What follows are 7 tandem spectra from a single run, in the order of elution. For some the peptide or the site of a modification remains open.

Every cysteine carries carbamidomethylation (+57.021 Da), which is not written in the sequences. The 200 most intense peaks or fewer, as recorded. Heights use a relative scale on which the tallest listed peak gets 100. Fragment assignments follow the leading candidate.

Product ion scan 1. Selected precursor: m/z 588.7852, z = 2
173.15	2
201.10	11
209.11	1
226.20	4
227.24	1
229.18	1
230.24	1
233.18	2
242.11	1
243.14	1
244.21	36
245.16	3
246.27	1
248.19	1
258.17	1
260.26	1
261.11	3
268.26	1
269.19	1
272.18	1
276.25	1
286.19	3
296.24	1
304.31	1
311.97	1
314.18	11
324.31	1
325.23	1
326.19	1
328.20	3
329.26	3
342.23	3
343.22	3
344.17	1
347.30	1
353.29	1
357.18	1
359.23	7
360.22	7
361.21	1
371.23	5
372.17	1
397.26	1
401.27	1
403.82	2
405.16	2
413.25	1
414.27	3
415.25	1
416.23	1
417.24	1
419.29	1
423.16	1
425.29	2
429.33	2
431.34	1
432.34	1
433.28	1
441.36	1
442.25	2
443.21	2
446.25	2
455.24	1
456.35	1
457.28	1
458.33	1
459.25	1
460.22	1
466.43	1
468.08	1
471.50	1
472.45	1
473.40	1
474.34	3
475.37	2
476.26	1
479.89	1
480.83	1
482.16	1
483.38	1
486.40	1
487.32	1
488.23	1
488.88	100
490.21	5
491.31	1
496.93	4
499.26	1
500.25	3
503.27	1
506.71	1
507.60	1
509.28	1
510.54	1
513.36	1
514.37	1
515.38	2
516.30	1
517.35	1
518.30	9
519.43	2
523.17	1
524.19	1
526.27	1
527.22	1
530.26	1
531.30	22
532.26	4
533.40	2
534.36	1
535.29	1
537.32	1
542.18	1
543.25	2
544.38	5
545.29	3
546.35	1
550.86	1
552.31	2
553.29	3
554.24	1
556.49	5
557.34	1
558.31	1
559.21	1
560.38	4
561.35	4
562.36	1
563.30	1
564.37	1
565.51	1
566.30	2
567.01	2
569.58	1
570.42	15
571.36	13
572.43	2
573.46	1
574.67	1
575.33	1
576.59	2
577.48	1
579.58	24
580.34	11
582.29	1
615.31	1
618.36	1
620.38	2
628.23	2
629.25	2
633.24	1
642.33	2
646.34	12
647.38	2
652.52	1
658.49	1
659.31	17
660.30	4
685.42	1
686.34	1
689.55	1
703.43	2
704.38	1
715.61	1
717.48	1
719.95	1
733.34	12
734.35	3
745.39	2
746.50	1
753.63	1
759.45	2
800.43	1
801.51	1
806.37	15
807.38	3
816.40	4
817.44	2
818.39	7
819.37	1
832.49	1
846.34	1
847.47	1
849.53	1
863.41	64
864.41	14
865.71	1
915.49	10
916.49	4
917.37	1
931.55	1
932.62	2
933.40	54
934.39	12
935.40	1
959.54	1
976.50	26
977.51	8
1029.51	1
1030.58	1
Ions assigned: 244.21 = y2 | 359.23 = y3 | 474.34 = y4 | 531.30 = y5 | 659.31 = y6 | 806.37 = y7 | 403.82 = y7++ | 863.41 = y8 | 976.50 = y9 | 488.88 = y9++ | 553.29 = y10++ | 201.10 = b2 | 314.18 = b3 | 371.23 = b4 | 518.30 = b5 | 646.34 = b6 | 818.39 = b8 | 933.40 = b9 | 226.20 = y2-H2O | 342.23 = y3-NH3 | 500.25 = b5-H2O | 915.49 = b9-H2O | 173.15 = a2 | 286.19 = a3 | 343.22 = a4 | 579.58 = precursor-H2O++ | 372.17 = b4 iso1 | 519.43 = b5 iso1 | 532.26 = y5 iso1 | 647.38 = b6 iso1 | 660.30 = y6 iso1 | 807.38 = y7 iso1 | 819.37 = b8 iso1 | 864.41 = y8 iso1 | 934.39 = b9 iso1 | 977.51 = y9 iso1
Ranked matches:
  AEIGFQGDDPK (confidence 0.99)
Intensity explained: 65%
Bonds covered: 9 of 10
Precursor neutral mass: 1175.556 Da

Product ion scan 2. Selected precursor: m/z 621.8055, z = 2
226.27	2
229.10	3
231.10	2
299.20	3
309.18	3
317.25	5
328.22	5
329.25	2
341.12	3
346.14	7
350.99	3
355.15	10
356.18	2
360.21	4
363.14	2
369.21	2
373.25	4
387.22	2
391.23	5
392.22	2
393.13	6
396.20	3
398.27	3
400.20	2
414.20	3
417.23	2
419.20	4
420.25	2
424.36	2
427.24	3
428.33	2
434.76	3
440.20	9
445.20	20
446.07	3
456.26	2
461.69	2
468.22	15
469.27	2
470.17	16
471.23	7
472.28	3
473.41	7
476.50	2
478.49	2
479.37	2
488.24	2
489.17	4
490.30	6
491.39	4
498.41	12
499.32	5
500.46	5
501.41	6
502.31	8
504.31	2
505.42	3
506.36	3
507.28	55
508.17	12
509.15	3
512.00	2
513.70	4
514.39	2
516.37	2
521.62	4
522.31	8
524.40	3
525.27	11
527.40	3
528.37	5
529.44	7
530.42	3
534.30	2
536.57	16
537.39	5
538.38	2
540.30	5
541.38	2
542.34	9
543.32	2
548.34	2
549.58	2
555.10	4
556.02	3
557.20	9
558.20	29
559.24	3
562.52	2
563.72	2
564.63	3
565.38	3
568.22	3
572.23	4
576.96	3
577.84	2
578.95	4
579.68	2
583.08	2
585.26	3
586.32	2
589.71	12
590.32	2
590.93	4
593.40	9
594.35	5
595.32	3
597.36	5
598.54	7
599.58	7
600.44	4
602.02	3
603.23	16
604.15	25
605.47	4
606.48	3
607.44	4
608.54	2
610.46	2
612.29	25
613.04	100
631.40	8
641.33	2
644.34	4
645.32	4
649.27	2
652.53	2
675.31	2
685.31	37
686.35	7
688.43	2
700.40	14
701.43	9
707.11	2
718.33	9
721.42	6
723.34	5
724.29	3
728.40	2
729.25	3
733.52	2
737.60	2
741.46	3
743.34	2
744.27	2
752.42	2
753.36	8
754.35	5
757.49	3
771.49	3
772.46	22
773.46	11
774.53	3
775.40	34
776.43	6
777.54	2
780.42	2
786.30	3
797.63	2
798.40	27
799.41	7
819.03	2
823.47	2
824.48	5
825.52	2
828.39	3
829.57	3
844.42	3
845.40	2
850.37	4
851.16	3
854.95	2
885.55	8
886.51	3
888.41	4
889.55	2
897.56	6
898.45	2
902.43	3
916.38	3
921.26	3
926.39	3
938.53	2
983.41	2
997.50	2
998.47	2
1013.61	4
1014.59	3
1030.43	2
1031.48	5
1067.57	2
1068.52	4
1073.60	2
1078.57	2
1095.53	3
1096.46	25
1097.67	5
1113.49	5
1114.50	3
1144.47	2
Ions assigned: 317.25 = y3 | 445.20 = y4 | 502.31 = y5 | 631.40 = y6 | 718.33 = y7 | 775.40 = y8 | 557.20 = y12++ | 355.15 = b4 | 468.22 = b5 | 525.27 = b6 | 612.29 = b7 | 798.40 = b9 | 926.39 = b10 | 1096.46 = b12 | 700.40 = y7-H2O | 1095.53 = y12-H2O | 507.28 = b6-H2O | 723.34 = b8-H2O | 440.20 = a5 | 613.04 = precursor-H2O++ | 356.18 = b4 iso1 | 446.07 = y4 iso1 | 469.27 = b5 iso1 | 508.17 = b6-H2O iso1 | 724.29 = b8-H2O iso1 | 776.43 = y8 iso1 | 799.41 = b9 iso1
Ranked matches:
  EGE(-18.01)GLGSEGQGIK (confidence 0.75)
  E(-18.01)GEGLGSEGQGIK (confidence 0.15)
Precursor neutral mass: 1241.596 Da

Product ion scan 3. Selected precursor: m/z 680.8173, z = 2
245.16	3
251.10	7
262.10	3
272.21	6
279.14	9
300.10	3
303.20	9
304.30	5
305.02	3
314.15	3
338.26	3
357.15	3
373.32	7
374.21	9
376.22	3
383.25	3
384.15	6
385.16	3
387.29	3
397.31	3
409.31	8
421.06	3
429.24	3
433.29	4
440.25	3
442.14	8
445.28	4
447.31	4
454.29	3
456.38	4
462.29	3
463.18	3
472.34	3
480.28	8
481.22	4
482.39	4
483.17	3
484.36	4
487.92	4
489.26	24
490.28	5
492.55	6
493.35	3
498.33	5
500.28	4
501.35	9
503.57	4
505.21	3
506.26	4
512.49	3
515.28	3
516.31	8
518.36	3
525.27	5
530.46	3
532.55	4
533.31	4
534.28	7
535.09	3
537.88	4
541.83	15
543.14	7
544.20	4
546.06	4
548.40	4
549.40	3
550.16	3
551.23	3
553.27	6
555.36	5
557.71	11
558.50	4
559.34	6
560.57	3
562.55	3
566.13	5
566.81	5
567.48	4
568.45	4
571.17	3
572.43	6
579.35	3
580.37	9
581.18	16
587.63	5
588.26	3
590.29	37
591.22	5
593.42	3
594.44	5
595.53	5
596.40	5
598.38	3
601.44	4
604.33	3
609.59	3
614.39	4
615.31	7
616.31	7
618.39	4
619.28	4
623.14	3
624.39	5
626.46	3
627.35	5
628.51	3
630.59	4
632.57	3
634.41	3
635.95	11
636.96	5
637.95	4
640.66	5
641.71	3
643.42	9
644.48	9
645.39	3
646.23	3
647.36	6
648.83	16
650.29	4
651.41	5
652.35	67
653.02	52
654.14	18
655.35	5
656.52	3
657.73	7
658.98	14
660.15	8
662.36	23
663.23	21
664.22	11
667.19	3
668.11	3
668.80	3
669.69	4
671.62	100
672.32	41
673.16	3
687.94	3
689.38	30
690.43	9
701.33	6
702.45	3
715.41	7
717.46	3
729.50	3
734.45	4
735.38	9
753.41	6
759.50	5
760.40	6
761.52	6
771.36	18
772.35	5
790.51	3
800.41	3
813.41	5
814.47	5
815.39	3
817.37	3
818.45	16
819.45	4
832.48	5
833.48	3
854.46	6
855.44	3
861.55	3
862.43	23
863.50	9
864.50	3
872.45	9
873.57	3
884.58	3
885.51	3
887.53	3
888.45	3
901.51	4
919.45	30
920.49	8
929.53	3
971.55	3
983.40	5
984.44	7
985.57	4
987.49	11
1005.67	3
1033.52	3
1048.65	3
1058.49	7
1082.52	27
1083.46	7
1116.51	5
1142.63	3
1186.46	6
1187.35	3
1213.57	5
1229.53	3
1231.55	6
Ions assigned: 303.20 = y2 | 374.21 = y3 | 489.26 = y4 | 590.29 = y5 | 689.38 = y6 | 818.45 = y7 | 919.45 = y8 | 1082.52 = y9 | 541.83 = y9++ | 279.14 = b2 | 442.14 = b3 | 771.36 = b6 | 872.45 = b7 | 987.49 = b8 | 1058.49 = b9 | 800.41 = y7-H2O | 525.27 = b4-H2O | 251.10 = a2 | 515.28 = a4 | 671.62 = precursor-H2O++ | 490.28 = y4 iso1 | 591.22 = y5 iso1 | 690.43 = y6 iso1 | 772.35 = b6 iso1 | 819.45 = y7 iso1 | 873.57 = b7 iso1 | 920.49 = y8 iso1 | 1083.46 = y9 iso1
Ranked matches:
  MFYTEVTDAQR (confidence 0.99)
Intensity explained: 30%
Bonds covered: 8 of 10
Precursor neutral mass: 1359.620 Da

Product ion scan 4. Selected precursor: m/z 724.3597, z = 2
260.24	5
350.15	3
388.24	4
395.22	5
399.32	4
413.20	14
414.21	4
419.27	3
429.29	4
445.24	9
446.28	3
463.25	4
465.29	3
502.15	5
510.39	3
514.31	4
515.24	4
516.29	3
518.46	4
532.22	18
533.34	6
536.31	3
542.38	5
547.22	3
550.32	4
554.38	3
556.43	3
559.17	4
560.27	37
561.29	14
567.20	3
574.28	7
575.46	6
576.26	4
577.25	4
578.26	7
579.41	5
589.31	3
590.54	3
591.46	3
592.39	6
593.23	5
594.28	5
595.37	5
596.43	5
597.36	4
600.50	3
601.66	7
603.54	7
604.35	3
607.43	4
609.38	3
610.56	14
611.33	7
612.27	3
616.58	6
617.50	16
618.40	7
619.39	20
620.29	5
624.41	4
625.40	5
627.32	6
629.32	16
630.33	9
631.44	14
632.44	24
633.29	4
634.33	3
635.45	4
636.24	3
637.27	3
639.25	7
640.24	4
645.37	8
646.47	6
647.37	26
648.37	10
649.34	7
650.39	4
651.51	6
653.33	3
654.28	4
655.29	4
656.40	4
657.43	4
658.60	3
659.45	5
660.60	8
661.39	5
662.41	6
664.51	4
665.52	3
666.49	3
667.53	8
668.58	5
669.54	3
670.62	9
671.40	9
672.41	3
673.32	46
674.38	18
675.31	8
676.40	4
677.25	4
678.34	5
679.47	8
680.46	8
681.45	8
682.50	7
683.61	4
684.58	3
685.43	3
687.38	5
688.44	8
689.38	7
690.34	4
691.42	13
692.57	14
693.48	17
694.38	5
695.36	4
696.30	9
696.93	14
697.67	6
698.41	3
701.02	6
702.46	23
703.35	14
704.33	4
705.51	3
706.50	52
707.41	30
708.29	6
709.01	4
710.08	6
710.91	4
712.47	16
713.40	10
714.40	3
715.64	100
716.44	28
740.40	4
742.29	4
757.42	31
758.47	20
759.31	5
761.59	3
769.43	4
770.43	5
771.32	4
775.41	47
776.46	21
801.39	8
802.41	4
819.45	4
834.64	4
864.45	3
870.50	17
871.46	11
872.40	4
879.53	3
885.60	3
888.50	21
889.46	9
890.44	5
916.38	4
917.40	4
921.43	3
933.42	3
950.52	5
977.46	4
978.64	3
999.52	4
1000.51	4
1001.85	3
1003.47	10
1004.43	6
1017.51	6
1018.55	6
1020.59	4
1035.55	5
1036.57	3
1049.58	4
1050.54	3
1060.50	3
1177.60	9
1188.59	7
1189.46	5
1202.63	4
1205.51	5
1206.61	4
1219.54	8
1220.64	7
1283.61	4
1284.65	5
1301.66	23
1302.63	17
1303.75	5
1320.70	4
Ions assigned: -
Ranked matches: unassigned
Precursor neutral mass: 1446.705 Da

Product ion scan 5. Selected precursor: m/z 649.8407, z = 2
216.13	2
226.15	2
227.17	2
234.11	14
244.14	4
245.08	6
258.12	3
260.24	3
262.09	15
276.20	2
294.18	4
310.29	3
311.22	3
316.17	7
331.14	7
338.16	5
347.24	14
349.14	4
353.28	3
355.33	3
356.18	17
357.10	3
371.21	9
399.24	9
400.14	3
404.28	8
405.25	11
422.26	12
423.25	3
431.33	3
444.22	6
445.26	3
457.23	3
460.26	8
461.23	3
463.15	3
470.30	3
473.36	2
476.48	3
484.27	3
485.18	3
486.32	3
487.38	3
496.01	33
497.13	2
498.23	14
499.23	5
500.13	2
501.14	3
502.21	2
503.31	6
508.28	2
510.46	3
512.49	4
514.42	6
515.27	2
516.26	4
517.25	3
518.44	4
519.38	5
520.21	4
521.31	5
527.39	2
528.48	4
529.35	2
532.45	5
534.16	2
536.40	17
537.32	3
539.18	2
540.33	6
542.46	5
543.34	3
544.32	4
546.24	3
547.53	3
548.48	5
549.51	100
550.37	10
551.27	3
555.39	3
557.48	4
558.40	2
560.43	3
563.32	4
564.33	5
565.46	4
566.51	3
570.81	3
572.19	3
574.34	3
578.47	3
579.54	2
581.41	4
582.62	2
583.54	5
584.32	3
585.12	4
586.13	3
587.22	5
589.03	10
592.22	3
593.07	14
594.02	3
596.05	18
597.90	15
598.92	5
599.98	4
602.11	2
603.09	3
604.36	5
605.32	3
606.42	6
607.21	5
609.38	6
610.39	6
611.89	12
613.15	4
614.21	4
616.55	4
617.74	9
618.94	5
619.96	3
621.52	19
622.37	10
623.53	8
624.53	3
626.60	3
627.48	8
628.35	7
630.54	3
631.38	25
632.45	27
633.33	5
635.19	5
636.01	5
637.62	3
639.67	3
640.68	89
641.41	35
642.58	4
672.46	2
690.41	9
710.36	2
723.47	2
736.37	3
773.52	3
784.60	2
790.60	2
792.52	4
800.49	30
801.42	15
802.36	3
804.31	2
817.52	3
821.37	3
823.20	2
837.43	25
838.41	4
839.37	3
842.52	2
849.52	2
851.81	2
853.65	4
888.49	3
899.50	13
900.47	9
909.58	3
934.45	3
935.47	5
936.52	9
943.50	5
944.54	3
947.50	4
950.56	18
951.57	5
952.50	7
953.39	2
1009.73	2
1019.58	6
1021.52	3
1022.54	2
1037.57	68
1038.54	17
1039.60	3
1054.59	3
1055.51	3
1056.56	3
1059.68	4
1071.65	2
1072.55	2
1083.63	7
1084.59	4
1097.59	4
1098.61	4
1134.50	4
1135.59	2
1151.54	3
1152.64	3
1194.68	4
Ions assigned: 260.24 = y2 | 347.24 = y3 | 460.26 = y4 | 690.41 = y6 | 837.43 = y7 | 950.56 = y8 | 1037.57 = y9 | 593.07 = y10++ | 262.09 = b2 | 349.14 = b3 | 710.36 = b6 | 952.50 = b8 | 1152.64 = b10 | 1019.58 = y9-H2O | 244.14 = b2-H2O | 245.08 = b2-NH3 | 331.14 = b3-H2O | 444.22 = b4-H2O | 592.22 = b5-NH3 | 821.37 = b7-H2O | 934.45 = b8-H2O | 935.47 = b8-NH3 | 1021.52 = b9-H2O | 234.11 = a2 | 640.68 = precursor-H2O++ | 461.23 = y4 iso1 | 838.41 = y7 iso1 | 951.57 = y8 iso1 | 953.39 = b8 iso1 | 1038.54 = y9 iso1
Ranked matches:
  NFSLM(+15.99)TELSIK (confidence 0.99)
Intensity explained: 27%
Bonds covered: 10 of 10
Precursor neutral mass: 1297.667 Da

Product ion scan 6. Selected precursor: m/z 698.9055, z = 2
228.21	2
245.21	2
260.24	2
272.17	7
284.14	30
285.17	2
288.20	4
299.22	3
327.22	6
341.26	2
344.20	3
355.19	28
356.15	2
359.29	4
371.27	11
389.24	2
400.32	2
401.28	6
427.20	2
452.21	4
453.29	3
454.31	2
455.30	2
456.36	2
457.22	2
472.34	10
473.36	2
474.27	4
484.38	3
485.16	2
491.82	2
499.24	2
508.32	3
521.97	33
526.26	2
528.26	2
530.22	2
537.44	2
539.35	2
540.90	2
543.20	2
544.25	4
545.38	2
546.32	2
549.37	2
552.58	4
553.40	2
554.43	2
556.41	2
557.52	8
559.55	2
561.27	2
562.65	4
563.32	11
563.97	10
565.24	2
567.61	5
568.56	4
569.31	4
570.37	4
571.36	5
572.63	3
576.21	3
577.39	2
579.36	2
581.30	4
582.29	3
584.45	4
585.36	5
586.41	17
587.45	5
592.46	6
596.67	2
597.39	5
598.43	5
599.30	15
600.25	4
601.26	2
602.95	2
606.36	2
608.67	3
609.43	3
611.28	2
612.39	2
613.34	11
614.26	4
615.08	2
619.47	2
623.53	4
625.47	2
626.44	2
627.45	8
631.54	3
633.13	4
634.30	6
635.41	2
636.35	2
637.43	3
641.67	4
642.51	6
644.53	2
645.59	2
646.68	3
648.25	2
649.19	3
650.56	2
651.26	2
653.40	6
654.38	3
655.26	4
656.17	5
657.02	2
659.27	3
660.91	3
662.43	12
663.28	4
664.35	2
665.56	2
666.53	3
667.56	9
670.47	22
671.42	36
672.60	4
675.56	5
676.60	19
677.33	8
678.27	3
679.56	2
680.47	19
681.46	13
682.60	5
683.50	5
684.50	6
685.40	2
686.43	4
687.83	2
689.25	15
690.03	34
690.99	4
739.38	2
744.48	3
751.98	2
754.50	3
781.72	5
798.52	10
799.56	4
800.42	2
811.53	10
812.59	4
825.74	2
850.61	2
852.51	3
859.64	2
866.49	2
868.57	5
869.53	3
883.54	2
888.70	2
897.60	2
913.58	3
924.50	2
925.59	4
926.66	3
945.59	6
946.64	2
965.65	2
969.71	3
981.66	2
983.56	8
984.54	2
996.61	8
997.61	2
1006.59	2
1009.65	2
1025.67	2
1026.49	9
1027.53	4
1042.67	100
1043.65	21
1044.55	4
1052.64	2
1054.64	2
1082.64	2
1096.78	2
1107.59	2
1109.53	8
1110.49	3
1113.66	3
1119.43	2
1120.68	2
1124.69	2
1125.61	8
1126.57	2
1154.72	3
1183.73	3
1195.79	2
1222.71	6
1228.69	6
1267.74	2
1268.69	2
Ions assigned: 288.20 = y2 | 401.28 = y3 | 472.34 = y4 | 586.41 = y5 | 798.52 = y7 | 945.59 = y8 | 1042.67 = y9 | 521.97 = y9++ | 1113.66 = y10 | 557.52 = y10++ | 1228.69 = y11 | 284.14 = b3 | 355.19 = b4 | 452.21 = b5 | 599.30 = b6 | 811.53 = b8 | 925.59 = b9 | 996.61 = b10 | 1109.53 = b11 | 1222.71 = b12 | 1025.67 = y9-NH3 | 581.30 = b6-H2O | 327.22 = a4 | 690.03 = precursor-H2O++ | 356.15 = b4 iso1 | 473.36 = y4 iso1 | 587.45 = y5 iso1 | 600.25 = b6 iso1 | 799.56 = y7 iso1 | 812.59 = b8 iso1 | 946.64 = y8 iso1 | 997.61 = b10 iso1 | 1043.65 = y9 iso1 | 1110.49 = b11 iso1
Ranked matches:
  (+26.02)-AADAPFVINAIIR (confidence 0.85)
Intensity explained: 39%
Bonds covered: 10 of 12
Precursor neutral mass: 1395.796 Da

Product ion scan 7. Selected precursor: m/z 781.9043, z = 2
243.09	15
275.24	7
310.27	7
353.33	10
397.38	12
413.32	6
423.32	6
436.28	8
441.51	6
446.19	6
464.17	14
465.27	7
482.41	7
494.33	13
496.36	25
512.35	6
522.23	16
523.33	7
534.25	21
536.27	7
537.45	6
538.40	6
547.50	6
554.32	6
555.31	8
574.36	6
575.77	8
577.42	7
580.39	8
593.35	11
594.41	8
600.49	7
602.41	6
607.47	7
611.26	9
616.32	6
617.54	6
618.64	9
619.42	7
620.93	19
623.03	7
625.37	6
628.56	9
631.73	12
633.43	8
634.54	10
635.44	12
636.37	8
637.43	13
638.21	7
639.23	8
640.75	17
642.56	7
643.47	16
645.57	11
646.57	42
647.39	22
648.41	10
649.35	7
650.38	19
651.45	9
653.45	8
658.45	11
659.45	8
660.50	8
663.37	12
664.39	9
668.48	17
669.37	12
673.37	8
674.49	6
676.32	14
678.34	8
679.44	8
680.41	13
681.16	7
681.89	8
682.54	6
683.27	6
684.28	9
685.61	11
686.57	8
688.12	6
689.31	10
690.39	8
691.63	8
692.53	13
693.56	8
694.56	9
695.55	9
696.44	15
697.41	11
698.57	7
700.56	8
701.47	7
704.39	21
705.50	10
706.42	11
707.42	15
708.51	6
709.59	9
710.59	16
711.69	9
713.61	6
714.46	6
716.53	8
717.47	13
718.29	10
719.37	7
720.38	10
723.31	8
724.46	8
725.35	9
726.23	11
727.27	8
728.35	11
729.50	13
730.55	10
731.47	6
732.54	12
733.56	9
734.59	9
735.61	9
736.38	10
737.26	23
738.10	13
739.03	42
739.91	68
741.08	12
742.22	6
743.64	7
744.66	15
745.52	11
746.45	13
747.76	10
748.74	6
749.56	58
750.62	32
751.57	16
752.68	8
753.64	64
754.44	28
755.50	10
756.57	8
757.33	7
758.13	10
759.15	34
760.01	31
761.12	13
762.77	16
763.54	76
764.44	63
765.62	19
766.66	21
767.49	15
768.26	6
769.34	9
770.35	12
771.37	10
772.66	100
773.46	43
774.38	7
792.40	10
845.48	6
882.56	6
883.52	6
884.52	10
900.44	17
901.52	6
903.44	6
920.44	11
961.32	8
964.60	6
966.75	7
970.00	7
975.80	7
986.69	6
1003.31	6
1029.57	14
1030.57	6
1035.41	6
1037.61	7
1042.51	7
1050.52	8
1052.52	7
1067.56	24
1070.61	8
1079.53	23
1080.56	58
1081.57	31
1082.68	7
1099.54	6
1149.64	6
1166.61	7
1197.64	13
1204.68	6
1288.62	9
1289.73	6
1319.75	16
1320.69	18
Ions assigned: 275.24 = y2 | 534.25 = y4 | 663.37 = y5 | 792.40 = y6 | 920.44 = y7 | 1067.56 = y8 | 1166.61 = y9 | 397.38 = b3 | 496.36 = b4 | 643.47 = b5 | 900.44 = b7 | 1029.57 = b8 | 1288.62 = b10 | 903.44 = y7-NH3 | 625.37 = b5-H2O | 882.56 = b7-H2O | 883.52 = b7-NH3 | 772.66 = precursor-H2O++ | 901.52 = b7 iso1 | 1030.57 = b8 iso1 | 1289.73 = b10 iso1
Ranked matches:
  (+42.01)-LLQVFQEECVQK (confidence 0.85)
Intensity explained: 13%
Bonds covered: 7 of 11
Precursor neutral mass: 1561.794 Da

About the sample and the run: Sample details: run type: standard; material: synthetic tryptic peptide pool. Instrument and fragmentation method: Orbitrap Fusion ETD, CID. Fragments were measured at unit resolution, so match them within 0.5 m/z. Material: synthetic peptides.